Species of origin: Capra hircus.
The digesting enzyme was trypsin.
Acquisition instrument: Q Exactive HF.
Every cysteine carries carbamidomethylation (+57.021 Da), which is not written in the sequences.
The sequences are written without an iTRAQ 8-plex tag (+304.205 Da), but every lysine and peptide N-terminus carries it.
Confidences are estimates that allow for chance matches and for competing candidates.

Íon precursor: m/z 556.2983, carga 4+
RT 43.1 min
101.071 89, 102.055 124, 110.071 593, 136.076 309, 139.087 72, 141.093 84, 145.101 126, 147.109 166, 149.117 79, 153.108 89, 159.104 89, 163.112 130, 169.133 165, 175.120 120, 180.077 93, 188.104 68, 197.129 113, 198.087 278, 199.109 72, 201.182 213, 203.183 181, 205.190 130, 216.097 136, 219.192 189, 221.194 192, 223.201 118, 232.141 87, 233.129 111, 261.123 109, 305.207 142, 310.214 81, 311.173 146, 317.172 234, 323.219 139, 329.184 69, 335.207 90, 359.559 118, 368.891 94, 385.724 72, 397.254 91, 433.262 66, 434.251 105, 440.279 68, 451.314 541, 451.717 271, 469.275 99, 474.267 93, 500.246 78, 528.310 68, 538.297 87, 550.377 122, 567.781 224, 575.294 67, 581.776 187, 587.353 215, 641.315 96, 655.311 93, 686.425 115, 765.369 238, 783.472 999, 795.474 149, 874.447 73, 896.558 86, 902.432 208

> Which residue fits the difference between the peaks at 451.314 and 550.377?
Here the gap is 99.063, a match for valine (V) with its residue mass of 99.068.

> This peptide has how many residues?
It contains 13 residues.

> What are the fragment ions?
| m/z | ion |
|---|---|
| 451.31 | y1 +K |
| 550.38 | y2 +V |
| 434.25 | b1 +E |
| 765.37 | b4 +AME |
| 902.43 | b5 +H |
| 451.72 | b5 2+ |
| 500.25 | b6 2+ +P |
| 581.78 | b7 2+ +Y |
| 655.31 | b8 2+ +F |
| 102.06 | immonium E |
| 110.07 | immonium H |
| 136.08 | immonium Y |
| 305.21 | intact tag |

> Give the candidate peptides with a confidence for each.
EAMEHPYFYTVVK
Posterior probability: 99%

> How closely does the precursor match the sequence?
A theoretical m/z of 556.2998 puts the error at -2.8 ppm.

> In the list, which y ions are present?
y1 and y2.

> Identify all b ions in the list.
b1, b4, b5, b6, b7 and b8.